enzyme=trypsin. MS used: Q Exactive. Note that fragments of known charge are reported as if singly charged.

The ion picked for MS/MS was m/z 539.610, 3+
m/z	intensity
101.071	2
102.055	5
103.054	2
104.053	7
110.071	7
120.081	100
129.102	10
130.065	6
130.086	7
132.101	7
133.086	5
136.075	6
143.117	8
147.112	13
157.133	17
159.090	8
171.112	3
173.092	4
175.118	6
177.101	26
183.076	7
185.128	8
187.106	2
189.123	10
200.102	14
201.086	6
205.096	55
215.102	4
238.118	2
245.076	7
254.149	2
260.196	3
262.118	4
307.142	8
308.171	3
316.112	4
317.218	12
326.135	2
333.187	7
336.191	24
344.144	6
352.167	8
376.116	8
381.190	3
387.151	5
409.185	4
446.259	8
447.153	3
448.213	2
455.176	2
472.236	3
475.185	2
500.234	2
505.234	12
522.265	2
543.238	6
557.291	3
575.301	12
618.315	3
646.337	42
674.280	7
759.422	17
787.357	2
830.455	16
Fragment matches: 646.337 [y6]; 759.422 [y7]; 830.455 [y8]; 200.102 [b2]; 147.112 [y1]; 317.218 [y3]; 575.301 [y5]; 129.102 [y1-H2O]; 446.259 [y4]; 376.116 [int(DEM)]; 104.053 [imm M]; 130.086 [y1-NH3]; 674.280 [b6]; 183.076 [b2-NH3]; 543.238 [b5]; 344.144 [int(VDE)]; 387.151 [int(AEEG)]; 102.055 [imm E]; 316.112 [int(EEG)]; 260.196 [y2]; 557.291 [y5-H2O]; 101.071 [imm Q]; 787.357 [b7]; 326.135 [int(VDE-H2O)]; 475.185 [int(VDEM)]
Call: AQVDEMLAIAEEGIK - 0.99
Formula: C69H117N17O25S
Calculated monoisotopic mass: 1615.8127 Da
Backbone bonds with an ion: 11 of 14
Measured neutral mass: 1615.808 Da